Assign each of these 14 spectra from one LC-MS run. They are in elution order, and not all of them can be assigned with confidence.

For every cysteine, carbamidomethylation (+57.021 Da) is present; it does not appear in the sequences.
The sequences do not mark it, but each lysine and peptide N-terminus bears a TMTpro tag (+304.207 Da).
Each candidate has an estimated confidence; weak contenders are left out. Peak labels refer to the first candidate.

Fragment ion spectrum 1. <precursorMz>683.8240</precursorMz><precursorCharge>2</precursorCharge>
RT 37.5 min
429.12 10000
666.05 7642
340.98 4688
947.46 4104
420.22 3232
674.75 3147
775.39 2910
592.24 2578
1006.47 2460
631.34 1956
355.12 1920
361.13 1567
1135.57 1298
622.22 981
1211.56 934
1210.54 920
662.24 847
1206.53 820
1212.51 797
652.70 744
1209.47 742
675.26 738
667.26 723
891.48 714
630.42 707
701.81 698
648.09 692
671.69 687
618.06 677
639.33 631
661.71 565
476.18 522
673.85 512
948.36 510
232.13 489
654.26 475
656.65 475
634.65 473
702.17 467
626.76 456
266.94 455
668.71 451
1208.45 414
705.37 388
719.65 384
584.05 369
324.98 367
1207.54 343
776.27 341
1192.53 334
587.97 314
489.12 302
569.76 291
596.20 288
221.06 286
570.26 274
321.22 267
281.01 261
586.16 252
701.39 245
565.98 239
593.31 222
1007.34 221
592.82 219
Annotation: 232.13 is y(2); 361.13 is y(3); 476.18 is y(4); 662.24 is y(6); 775.39 is y(7); 947.46 is y(9); 420.22 is b(1); 592.24 is b(3); 705.37 is b(4); 891.48 is b(6); 1006.47 is b(7); 1135.57 is b(8); 1192.53 is b(9); 674.75 is prec-H2O++; 776.27 is y(7) iso1; 948.36 is y(9) iso1; 1007.34 is b(7) iso1
Best candidate: DGDIGEDEGR
How sure: 0.99

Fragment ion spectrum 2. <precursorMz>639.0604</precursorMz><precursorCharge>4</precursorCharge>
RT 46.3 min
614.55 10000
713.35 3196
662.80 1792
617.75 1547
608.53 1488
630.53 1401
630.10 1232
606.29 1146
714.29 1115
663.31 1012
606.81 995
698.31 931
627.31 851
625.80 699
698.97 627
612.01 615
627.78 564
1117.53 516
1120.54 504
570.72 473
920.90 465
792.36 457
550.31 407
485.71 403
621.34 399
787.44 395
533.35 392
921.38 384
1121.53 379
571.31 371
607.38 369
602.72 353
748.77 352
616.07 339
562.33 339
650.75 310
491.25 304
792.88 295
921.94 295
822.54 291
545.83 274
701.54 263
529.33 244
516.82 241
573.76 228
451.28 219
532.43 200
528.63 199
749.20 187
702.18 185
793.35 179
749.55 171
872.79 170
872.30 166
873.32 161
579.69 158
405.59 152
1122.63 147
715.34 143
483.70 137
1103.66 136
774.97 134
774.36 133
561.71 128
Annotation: 451.28 is y(1); 627.31 is y(8)++; 662.80 is y(9)++; 698.31 is y(10)++; 748.77 is y(11)++; 920.90 is y(14)++; 614.55 is y(14)+++; 550.31 is b(3); 713.35 is b(4); 608.53 is y(14)-H2O+++; 606.29 is b(9)-H2O++; 714.29 is b(4) iso1
Best candidate: SGTYPCSTAAYNEHDGSK
How sure: 0.99

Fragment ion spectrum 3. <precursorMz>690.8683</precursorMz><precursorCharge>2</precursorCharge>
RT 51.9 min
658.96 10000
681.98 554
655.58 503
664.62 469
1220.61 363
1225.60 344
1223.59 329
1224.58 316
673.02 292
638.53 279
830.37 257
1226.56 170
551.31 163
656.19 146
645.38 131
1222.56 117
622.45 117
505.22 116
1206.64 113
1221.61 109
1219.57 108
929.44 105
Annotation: 830.37 is y(7); 551.31 is b(2); 1206.64 is b(8); 681.98 is prec-H2O++
Best candidate: M(ox)VPVECVAR
How sure: 0.90

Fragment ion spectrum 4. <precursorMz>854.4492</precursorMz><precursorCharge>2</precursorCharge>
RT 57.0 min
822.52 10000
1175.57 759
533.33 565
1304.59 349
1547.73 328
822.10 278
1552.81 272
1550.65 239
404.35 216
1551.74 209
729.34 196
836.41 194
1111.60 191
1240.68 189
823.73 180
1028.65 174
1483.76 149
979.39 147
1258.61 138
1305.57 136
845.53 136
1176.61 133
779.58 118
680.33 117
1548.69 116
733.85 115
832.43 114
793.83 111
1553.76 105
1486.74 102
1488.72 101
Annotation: 680.33 is y(5); 1175.57 is y(10); 1304.59 is y(11); 404.35 is b(1); 533.33 is b(2); 1176.61 is y(10) iso1; 1305.57 is y(11) iso1
Best candidate: VEPVGLETEM(ox)QR
How sure: 0.90

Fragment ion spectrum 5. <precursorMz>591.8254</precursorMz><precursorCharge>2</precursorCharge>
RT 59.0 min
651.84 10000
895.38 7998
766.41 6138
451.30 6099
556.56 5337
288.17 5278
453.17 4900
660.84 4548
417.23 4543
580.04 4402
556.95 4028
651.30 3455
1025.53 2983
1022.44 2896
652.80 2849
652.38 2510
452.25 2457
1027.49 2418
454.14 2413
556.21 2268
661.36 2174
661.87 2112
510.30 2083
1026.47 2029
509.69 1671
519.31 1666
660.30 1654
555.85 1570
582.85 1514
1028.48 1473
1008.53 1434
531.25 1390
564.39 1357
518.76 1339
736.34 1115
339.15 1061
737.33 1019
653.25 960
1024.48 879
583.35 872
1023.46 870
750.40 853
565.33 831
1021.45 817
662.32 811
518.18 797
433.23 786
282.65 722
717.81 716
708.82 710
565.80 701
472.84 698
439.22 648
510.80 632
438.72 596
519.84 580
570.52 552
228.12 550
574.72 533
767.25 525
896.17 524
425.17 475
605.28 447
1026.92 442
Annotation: 288.17 is y(2); 417.23 is y(3); 750.40 is y(6); 433.23 is b(1); 651.30 is b(3); 766.41 is b(4); 895.38 is b(5); 1008.53 is b(6); 661.36 is y(5)-H2O; 582.85 is prec-H2O++; 767.25 is b(4) iso1
Best candidate: QAFDELR
How sure: 0.95

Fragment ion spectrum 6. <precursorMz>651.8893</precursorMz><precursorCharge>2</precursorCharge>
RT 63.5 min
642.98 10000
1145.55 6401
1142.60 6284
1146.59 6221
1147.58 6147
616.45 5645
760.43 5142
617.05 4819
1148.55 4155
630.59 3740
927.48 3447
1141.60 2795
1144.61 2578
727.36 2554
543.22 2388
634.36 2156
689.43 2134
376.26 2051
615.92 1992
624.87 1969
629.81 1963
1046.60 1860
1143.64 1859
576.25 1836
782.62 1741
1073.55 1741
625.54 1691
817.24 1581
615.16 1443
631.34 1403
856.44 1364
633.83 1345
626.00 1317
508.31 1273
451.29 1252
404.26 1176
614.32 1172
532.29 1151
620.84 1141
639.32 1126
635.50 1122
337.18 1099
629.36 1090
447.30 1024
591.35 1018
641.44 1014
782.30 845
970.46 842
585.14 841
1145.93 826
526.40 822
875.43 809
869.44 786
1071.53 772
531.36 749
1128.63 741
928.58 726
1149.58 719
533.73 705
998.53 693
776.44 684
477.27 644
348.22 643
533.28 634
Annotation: 543.22 is y(5); 614.32 is y(6); 727.36 is y(7); 856.44 is y(8); 927.48 is y(9); 376.26 is b(1); 447.30 is b(2); 576.25 is b(3); 689.43 is b(4); 760.43 is b(5); 970.46 is b(7); 1071.53 is b(8); 1128.63 is b(9); 348.22 is a(1); 642.98 is prec-H2O++; 928.58 is y(9) iso1
Best candidate: AAELAPLTGR
How sure: 0.99

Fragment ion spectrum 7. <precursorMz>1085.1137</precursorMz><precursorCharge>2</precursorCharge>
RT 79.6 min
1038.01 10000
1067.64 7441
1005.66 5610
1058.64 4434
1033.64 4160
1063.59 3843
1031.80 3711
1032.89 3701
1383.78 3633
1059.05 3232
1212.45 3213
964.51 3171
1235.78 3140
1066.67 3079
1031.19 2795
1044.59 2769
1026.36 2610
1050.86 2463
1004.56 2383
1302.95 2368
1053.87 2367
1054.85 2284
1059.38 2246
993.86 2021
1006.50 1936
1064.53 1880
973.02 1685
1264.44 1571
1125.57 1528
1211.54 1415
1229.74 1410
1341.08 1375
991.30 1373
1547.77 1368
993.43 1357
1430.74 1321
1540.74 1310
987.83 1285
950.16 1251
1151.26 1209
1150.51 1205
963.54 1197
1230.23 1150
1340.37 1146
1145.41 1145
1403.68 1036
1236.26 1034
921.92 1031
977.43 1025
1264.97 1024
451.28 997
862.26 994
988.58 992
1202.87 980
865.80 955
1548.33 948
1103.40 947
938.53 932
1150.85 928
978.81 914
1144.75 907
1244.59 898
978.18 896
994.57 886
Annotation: 1145.41 is y(11); 1244.59 is y(12); 1067.64 is a(8)
Best candidate: LLVHASVADEVTDAVVAR
How sure: 0.60

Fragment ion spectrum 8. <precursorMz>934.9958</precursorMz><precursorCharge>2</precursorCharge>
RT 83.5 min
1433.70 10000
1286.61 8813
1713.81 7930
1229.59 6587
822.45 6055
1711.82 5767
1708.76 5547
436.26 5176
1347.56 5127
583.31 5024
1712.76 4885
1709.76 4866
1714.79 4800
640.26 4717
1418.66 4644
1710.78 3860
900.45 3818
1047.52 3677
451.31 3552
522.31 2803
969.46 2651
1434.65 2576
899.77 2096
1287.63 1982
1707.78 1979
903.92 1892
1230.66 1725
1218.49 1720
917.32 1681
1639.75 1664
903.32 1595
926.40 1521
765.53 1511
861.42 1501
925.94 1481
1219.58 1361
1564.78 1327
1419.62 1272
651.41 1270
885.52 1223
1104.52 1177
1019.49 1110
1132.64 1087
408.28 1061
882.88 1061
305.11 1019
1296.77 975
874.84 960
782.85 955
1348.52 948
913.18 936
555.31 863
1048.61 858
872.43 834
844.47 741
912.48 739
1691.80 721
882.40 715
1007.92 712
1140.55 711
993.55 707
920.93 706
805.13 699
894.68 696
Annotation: 451.31 is y(1); 522.31 is y(2); 651.41 is y(3); 765.53 is y(4); 822.45 is y(5); 969.46 is y(6); 1132.64 is y(7); 1229.59 is y(8); 1286.61 is y(9); 1433.70 is y(10); 436.26 is b(1); 583.31 is b(2); 640.26 is b(3); 900.45 is b(5); 1047.52 is b(6); 1104.52 is b(7); 1218.49 is b(8); 1347.56 is b(9); 1418.66 is b(10); 882.40 is b(5)-H2O; 408.28 is a(1); 555.31 is a(2); 872.43 is a(5); 1019.49 is a(6); 925.94 is prec-H2O++; 1048.61 is b(6) iso1; 1219.58 is b(8) iso1; 1230.66 is y(8) iso1; 1287.63 is y(9) iso1; 1348.52 is b(9) iso1; 1419.62 is b(10) iso1; 1434.65 is y(10) iso1
Best candidate: MFGPYFGNEAK
How sure: 0.99

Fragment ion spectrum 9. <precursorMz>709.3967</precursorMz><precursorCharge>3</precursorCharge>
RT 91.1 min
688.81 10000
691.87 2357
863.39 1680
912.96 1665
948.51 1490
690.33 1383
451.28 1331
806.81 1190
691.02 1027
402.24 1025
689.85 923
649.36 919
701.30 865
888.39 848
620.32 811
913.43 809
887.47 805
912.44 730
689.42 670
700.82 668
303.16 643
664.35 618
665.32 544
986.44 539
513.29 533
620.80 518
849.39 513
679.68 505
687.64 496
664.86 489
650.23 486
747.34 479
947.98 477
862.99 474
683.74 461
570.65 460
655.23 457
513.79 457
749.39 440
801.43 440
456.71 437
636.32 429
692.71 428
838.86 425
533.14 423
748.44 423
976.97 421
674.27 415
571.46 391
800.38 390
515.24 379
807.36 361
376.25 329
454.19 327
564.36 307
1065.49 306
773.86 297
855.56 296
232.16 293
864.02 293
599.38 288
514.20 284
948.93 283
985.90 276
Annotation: 232.16 is y(2); 303.16 is y(3); 402.24 is y(4); 515.24 is y(5); 701.30 is y(7); 800.38 is y(8); 887.47 is y(9); 636.32 is y(13)++; 376.25 is b(1); 855.56 is b(6); 620.32 is b(10)++; 806.81 is b(14)++; 863.39 is b(15)++; 912.96 is b(16)++; 948.51 is b(17)++
Best candidate: APVDPAGLDVSVDALVAGR
How sure: 0.90

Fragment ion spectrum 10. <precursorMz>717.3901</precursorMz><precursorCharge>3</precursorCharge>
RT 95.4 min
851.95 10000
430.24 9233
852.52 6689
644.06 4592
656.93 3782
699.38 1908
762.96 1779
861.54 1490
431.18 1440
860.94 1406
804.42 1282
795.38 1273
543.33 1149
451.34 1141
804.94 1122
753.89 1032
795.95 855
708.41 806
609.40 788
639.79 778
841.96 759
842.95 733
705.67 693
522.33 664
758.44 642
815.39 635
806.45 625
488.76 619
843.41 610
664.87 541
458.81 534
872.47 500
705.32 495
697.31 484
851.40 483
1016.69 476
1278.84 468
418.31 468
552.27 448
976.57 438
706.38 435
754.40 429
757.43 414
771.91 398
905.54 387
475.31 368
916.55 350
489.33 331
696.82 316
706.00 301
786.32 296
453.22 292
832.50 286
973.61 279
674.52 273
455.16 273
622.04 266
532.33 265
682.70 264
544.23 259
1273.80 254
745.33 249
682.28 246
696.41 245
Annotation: 430.24 is y(4); 543.33 is y(5); 644.06 is y(6); 757.43 is y(7); 872.47 is y(8); 973.61 is y(9); 696.82 is y(13)++; 475.31 is b(2); 758.44 is b(4); 905.54 is b(5); 976.57 is b(6); 1278.84 is b(9); 753.89 is b(11)++; 804.42 is b(12)++; 860.94 is b(13)++; 795.38 is b(12)-H2O++; 851.95 is b(13)-H2O++; 431.18 is y(4) iso1
Best candidate: GLPWFASNTDLTIPSAR
How sure: 0.99

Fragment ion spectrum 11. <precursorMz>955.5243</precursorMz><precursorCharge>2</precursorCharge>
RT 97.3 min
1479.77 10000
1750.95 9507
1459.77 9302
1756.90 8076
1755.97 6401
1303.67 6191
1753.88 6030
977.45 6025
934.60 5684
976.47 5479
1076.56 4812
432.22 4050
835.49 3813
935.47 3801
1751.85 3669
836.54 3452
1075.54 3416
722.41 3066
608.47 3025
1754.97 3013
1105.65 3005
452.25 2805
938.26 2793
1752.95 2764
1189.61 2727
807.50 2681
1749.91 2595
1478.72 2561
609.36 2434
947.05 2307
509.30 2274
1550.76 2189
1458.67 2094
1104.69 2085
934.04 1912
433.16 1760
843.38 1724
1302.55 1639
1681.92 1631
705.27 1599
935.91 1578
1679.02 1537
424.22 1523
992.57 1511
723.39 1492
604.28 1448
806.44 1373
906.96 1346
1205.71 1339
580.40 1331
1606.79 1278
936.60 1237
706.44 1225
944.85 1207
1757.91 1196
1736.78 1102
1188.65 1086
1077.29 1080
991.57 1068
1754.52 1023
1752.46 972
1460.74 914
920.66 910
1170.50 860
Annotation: 432.22 is y(3); 604.28 is y(5); 705.27 is y(6); 806.44 is y(7); 976.47 is y(9); 1075.54 is y(10); 1188.65 is y(11); 1302.55 is y(12); 1458.67 is y(14); 452.25 is b(1); 509.30 is b(2); 608.47 is b(3); 722.41 is b(4); 835.49 is b(5); 934.60 is b(6); 991.57 is b(7); 1104.69 is b(8); 1205.71 is b(9); 1478.72 is b(12); 424.22 is a(1); 580.40 is a(3); 807.50 is a(5); 723.39 is b(4) iso1; 935.47 is b(6) iso1
Best candidate: FGVNLVGLTTGDAWR
How sure: 0.99

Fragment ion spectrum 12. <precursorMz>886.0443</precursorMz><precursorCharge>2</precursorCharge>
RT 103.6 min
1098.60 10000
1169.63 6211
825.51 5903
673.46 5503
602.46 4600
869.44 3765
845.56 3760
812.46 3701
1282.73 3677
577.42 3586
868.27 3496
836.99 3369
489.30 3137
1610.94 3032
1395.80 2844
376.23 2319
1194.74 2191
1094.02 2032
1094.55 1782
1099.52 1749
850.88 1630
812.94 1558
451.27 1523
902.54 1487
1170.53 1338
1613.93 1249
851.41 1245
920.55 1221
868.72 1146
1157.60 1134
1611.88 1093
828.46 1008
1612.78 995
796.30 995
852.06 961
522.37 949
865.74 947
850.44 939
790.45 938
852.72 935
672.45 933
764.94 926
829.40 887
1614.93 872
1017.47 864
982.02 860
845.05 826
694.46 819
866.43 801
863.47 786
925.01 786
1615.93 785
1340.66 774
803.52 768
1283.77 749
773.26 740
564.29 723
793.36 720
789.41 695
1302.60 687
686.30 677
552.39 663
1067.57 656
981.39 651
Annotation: 577.42 is y(5); 902.54 is y(8); 1098.60 is y(10); 1169.63 is y(11); 1282.73 is y(12); 1395.80 is y(13); 376.23 is b(1); 489.30 is b(2); 602.46 is b(3); 673.46 is b(4); 869.44 is b(6); 1194.74 is b(9); 851.41 is b(6)-H2O; 1099.52 is y(10) iso1; 1170.53 is y(11) iso1; 1283.77 is y(12) iso1
Best candidate: ALLAPVPLDLAAFR
How sure: 0.90

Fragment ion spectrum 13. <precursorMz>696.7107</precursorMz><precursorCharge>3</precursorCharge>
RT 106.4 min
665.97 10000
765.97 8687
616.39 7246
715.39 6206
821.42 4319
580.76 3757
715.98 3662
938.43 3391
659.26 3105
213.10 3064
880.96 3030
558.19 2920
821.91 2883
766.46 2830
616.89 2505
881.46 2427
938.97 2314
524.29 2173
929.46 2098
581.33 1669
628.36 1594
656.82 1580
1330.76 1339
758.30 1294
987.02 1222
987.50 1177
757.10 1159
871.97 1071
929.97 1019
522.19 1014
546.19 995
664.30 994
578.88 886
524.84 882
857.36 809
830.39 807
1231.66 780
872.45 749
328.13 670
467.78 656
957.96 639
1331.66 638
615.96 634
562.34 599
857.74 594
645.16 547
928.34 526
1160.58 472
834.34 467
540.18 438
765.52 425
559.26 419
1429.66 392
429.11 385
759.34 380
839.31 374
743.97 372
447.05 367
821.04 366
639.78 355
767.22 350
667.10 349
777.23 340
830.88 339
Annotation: 213.10 is y(2); 328.13 is y(3); 429.11 is y(4); 558.19 is y(5); 659.26 is y(6); 758.30 is y(7); 857.36 is y(8); 928.34 is y(9); 562.34 is b(2); 524.29 is b(6)++; 1160.58 is b(7); 580.76 is b(7)++; 1231.66 is b(8); 616.39 is b(8)++; 1330.76 is b(9); 665.97 is b(9)++; 715.39 is b(10)++; 765.97 is b(11)++; 830.39 is b(12)++; 880.96 is b(13)++; 938.43 is b(14)++; 987.02 is b(15)++; 540.18 is y(5)-H2O; 839.31 is y(8)-H2O; 656.82 is b(9)-H2O++; 757.10 is b(11)-H2O++; 821.42 is b(12)-H2O++; 871.97 is b(13)-H2O++; 929.46 is b(14)-H2O++; 559.26 is y(5) iso1; 759.34 is y(7) iso1; 1331.66 is b(9) iso1
Best candidate: EQPFQLLAVVTETDPP
How sure: 0.90

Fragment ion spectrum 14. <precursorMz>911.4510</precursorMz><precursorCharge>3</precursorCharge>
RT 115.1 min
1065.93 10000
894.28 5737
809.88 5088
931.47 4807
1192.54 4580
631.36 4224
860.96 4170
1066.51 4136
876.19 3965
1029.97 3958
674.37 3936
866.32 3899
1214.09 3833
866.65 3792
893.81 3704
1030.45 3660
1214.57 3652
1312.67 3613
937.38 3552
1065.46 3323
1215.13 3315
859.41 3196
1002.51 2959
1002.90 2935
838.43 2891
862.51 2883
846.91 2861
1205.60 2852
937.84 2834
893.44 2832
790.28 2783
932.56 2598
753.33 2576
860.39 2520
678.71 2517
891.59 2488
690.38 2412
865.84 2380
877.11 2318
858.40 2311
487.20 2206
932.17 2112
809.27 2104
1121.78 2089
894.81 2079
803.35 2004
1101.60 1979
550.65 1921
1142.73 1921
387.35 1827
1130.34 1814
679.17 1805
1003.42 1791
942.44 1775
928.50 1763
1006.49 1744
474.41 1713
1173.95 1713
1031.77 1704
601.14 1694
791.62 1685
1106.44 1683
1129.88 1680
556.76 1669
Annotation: 387.35 is y(3); 474.41 is y(4); 674.37 is y(6); 931.47 is y(9); 1002.51 is y(10); 928.50 is b(5); 809.27 is b(11)++; 866.32 is b(12)++; 937.38 is b(14)++; 1029.97 is b(16)++; 1065.93 is b(17)++; 1130.34 is b(18)++; 1173.95 is b(19)++; 1214.09 is b(20)-H2O++
Best candidate: FAEEFATSWDELAADAAESVLR
How sure: 0.90

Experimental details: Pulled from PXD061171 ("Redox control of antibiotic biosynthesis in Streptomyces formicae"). The specimen is from Streptomyces formicae. Sample details: material: whole-cell biomass; medium: SFM agar; time: 5 days growth. Digestion of the proteins employed trypsin. Acquisition: CID on Orbitrap Eclipse. Fragment m/z values are accurate only to about 0.5.